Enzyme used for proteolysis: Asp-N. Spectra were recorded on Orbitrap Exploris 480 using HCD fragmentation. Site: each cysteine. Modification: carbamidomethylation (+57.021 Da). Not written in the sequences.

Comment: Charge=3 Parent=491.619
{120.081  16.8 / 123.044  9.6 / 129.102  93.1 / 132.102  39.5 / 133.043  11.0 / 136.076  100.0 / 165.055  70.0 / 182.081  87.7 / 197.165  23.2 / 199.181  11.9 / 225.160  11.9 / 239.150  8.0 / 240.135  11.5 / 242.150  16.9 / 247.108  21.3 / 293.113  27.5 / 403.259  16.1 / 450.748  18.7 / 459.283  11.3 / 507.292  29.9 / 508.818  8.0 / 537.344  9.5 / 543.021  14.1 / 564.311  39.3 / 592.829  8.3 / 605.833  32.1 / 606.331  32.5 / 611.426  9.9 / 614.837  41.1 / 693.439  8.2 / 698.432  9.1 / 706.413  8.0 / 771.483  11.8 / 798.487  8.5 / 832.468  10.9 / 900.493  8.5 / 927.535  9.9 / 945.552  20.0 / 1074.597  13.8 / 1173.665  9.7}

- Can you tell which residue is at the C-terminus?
  Leucine or isoleucine, written L/I.

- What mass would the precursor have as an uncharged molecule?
  In daltons, 1471.835, from (m/z − 1.00728) × 3.

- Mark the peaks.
  614.837: b(11)++, 132.102: y(1)+, 564.311: b(10)++, 606.331: b(11)-H2O++ 13C, 605.833: b(11)-H2O++, 507.292: b(9)++, 450.748: b(8)++, 698.432: b(6)+, 900.493: b(8)+

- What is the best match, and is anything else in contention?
  DRKKAVSN[Deamidated]INTLL, 95%

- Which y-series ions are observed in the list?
  y1.

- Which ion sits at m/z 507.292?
  The ion b(9)++ gives the peak at m/z 507.292; it corresponds to the first 9 residues (DRKKAVSNI), charge 2+.

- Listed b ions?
  b6, b8, b9, b10 and b11.